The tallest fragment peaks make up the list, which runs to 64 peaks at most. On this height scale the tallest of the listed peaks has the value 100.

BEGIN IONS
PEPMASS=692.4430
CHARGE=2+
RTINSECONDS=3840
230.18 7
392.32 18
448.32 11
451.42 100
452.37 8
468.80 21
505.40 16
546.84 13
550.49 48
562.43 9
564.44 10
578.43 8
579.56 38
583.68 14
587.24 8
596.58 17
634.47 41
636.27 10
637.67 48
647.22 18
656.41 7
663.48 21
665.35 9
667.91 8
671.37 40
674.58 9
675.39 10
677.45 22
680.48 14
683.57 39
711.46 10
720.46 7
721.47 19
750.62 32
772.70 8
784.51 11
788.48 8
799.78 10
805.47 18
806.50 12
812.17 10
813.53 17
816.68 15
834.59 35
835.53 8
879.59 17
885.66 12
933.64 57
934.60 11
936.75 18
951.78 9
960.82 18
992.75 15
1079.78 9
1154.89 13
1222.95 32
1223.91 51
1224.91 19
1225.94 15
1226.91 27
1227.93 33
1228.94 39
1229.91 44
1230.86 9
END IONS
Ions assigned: 392.32 [b1]; 451.42 [y1]; 452.37 [y1 iso1]; 505.40 [b2]; 550.49 [y2]; 634.47 [b3]; 663.48 [y3]; 683.57 [precursor-18^2+]; 721.47 [b4]; 750.62 [y4]; 834.59 [b5]; 835.53 [b5 iso1]; 879.59 [y5]; 933.64 [b6]; 934.60 [b6 iso1]; 992.75 [y6]
Possible peptides:
1) [TMTpro]-SLESIVK[TMTpro] (0.99)
Theoretical neutral mass: 1382.8630 Da | Bonds covered: 6 of 6 | Residues the ladder does not order: none

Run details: Origin (species): Homo sapiens. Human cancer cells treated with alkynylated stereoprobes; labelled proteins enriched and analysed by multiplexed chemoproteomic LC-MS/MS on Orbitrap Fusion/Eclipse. Sample details: strain: Ramos; material: cells. The proteins underwent trypsin digestion. Fragmentation = CID. Fragment masses are of low resolution, good to about 0.5 m/z.